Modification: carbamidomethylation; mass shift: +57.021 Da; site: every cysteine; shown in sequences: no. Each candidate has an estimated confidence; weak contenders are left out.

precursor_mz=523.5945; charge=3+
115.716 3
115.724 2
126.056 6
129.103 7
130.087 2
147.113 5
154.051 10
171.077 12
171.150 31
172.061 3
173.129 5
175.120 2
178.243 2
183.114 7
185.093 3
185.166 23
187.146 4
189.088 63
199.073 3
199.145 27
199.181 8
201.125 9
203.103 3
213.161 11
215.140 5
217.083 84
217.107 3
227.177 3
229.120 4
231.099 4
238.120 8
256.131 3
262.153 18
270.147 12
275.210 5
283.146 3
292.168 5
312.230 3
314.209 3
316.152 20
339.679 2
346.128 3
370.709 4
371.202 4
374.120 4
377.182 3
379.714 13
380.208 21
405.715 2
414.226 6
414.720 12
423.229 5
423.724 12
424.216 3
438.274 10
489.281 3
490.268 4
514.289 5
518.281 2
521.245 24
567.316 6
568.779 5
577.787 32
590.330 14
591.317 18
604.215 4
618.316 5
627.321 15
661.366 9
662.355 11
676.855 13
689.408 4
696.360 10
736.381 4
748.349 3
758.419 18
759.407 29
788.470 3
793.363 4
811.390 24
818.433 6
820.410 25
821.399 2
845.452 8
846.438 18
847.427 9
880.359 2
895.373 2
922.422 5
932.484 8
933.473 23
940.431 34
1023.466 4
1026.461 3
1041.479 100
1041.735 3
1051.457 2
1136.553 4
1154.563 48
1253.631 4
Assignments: 129.10 = y1-H2O; 130.09 = y1-NH3; 147.11 = y1; 171.15 = VV-CO internal; 185.17 = VI-CO internal; 187.15 = IT-CO internal; 189.09 = a2; 199.07 = b2-H2O; 199.15 = VV internal; 201.13 = EV-CO internal; 203.10 = TE-CO internal; 213.16 = VI internal; 215.14 = IT internal; 217.08 = b2; 229.12 = EV internal; 231.10 = TE internal; 275.21 = y2; 292.17 = YK internal; 312.23 = VVI internal; 314.21 = VIT internal; 316.15 = b3; 339.68 = y5-H2O 2+; 346.13 = TED internal; 374.12 = EDE internal; 438.27 = y3; 521.25 = y8 2+; 567.32 = y4; 568.78 = y9-H2O 2+; 577.79 = y9 2+; 618.32 = y10-H2O 2+; 627.32 = y10 2+; 676.86 = y11 2+; 696.36 = y5; 811.39 = y6; 922.42 = y7-H2O; 940.43 = y7; 1023.47 = y8-H2O; 1041.48 = y8; 1136.55 = y9-H2O; 1154.56 = y9; 1253.63 = y10
Rank 1: SEVVITEDEEYKK
Estimated confidence: 99%
Other contenders: none close
Modifications: none
Elemental formula: C68H109N15O27
Calculated monoisotopic mass: 1567.7617 Da
Precursor error: -0.0 ppm
Bonds covered: 11 of 12
From protein: Acetyl-CoA C-acetyltransferase (CELE_T02G5.7, Q22101)
Residues: 209-221
Observed mass: 1567.762 Da
Residues whose order the peaks leave open: S1-E2

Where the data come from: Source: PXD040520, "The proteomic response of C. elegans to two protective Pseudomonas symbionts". This sample is of Caenorhabditis elegans origin. Experimental condition: material: whole body; genotype: wild type; treatment: Pseudomonas lurida MYb11; time: 12 h post L4 (young adult); medium: peptone-free medium plates. The digest was prepared with trypsin. Measured on Orbitrap Fusion Lumos (HCD).